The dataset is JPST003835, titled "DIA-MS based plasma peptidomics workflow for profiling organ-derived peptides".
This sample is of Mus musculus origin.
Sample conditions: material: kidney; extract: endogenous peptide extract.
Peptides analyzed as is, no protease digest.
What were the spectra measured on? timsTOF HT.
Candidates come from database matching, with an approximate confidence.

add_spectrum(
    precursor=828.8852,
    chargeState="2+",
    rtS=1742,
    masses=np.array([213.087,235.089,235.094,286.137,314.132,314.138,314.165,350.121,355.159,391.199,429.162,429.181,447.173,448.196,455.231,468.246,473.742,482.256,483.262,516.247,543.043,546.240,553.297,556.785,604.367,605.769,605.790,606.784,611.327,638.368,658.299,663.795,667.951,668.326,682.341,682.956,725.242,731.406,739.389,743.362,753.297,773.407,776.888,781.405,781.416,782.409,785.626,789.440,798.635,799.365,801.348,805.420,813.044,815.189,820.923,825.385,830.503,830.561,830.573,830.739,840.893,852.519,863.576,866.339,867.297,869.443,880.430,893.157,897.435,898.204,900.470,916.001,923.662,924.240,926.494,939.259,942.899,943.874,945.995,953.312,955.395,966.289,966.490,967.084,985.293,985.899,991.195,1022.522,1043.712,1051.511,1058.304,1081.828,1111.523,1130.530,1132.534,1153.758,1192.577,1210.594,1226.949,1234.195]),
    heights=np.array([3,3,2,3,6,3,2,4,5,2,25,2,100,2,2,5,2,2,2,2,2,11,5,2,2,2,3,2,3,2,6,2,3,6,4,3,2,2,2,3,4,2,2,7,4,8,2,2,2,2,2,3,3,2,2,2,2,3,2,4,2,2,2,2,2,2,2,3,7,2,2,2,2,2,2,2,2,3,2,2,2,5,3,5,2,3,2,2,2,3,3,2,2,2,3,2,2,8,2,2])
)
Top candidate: VDVPAADLSDQVPDTD
Match confidence: high
Modifications: none; Elemental formula: C69H109N17O30; Mass error: +1.9 ppm; Share of listed intensity explained: 48%; Bond coverage: 9 of 15; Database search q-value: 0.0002; Source protein: Complement C3 (C3, P01027); Protein positions: 960-975; Taxon: Mus musculus; Neutral mass: 1655.756 Da; Stretches of unproven order: V1-V3, P4-A5, S9-Q11, T15-D16
Fragment assignments: {"213.087": "PD internal", "235.094": "y2", "314.132": "PDT internal", "314.165": "b3", "350.121": "y3", "355.159": "PAAD internal", "429.162": "y4-H2O", "447.173": "y4", "468.246": "PAADL internal", "482.256": "b5", "546.240": "y5", "553.297": "b6", "668.326": "b7", "781.405": "b8", "1111.523": "b11", "1192.577": "b12-H2O", "1210.594": "b12"}